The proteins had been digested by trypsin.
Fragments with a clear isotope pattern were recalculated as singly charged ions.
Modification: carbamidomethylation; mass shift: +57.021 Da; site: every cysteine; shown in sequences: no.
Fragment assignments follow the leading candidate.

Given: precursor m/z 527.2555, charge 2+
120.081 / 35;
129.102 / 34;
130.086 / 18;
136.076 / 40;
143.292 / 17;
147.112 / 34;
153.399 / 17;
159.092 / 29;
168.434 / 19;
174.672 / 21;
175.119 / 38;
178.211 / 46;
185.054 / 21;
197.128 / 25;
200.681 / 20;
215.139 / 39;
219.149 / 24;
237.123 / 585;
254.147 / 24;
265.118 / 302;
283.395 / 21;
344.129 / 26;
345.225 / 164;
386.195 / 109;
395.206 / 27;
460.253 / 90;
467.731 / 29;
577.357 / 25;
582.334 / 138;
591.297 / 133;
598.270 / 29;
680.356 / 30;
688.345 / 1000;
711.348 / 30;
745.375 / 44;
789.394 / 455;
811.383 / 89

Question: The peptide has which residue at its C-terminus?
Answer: The residue is arginine (R).

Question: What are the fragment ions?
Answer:
y1+ +R: 175.119
y3+ +IG: 345.225
y4+ +D: 460.253
y5+ +M: 591.297
y6+ +P: 688.345
y7+ +T: 789.394
y7++: 395.206
b2+ +TY: 265.118
y7-H2O++: 386.195
y8-H2O++: 467.731
a2+: 237.123
internal PMD: 344.129
immonium Y: 136.076

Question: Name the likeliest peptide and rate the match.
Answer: {"TYTPMDIGR": 0.99}